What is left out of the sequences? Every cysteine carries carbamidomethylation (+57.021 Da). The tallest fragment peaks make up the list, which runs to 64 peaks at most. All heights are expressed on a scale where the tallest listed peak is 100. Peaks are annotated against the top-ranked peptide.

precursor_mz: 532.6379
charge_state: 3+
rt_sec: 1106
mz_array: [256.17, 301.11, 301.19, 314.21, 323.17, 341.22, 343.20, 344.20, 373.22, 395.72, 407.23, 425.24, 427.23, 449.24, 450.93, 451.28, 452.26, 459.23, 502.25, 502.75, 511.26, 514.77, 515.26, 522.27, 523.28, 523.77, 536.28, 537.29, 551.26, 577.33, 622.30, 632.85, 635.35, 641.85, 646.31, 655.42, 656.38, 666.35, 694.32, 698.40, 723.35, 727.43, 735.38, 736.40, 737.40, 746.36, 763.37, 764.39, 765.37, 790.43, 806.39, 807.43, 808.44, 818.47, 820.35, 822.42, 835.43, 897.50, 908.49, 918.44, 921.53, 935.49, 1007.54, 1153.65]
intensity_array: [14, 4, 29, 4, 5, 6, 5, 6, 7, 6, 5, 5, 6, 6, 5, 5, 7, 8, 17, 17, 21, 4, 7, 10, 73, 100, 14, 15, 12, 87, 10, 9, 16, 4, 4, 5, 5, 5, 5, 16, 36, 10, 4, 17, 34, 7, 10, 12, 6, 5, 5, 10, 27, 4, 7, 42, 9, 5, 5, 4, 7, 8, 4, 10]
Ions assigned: 577.33 y12(2+), 698.40 y14(2+), 1153.65 y12, 727.43 y7, 632.85 y13-H2O(2+), 425.24 b4-H2O, 314.21 b3, 641.85 y13(2+)
Peptide matches: {"TVLEPGGSKPAAELVK": "very likely, 90%"}
Mass error: -0.7 ppm
Matched intensity: 17%
Bond coverage: 4 of 15
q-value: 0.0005
Protein's organism: Myxococcus xanthus
Observed mass: 1594.892 Da
Order taken from the database: T1-V2, P5-K9, P10-K16
Likely interfering peptide: AALATVYPTR, charge 2, m/z 531.80; its peaks: 256.17 b3, 373.22 y3, 536.28 y4, 635.35 y5, 736.40 y6, 807.43 y7

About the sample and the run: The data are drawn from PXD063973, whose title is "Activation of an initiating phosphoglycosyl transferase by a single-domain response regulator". Origin (species): Myxococcus xanthus DK 1622. The protein sample was treated with trypsin for digestion. MS2 spectra: HCD, acquired on Orbitrap Exploris 480.